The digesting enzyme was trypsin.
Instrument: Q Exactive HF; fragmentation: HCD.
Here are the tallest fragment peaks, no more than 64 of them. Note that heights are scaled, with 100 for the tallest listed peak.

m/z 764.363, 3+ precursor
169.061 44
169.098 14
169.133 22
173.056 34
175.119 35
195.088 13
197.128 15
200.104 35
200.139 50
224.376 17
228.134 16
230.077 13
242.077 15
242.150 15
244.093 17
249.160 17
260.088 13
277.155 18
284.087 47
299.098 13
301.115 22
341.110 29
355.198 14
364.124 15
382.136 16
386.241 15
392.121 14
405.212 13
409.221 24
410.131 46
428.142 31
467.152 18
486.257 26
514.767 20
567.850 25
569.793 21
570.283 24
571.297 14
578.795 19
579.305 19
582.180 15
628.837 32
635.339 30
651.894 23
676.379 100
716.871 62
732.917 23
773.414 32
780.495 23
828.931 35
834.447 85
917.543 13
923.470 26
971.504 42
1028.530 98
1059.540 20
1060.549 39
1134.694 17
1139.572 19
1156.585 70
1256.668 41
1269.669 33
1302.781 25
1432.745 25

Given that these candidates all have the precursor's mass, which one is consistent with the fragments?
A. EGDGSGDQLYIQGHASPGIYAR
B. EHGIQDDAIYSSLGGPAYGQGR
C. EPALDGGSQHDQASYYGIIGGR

A, i.e. EGDGSGDQLYIQGHASPGIYAR.

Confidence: high
Ion assignments:
169.061 b2-H2O
173.056 int GD
175.119 y1
195.088 int GH
230.077 int GDG
242.077 int DGS-H2O
242.150 int QL
244.093 int DQ
249.160 int LY-CO
260.088 int DGS
277.155 int LY
284.087 b3-H2O
301.115 int GDQ
341.110 b4-H2O
355.198 int SPGI
405.212 int QLY
409.221 y3
428.142 b5-H2O
486.257 y9++
514.767 y10++
569.793 y11-H2O++
570.283 y11-NH3++
578.795 y11++
635.339 y12++
676.379 y6
716.871 y13++
773.414 y14++
828.931 y15-NH3++
834.447 y8
923.470 y17++
971.504 y9
1028.530 y10
1139.572 y11-NH3
1156.585 y11
1269.669 y12
1432.745 y13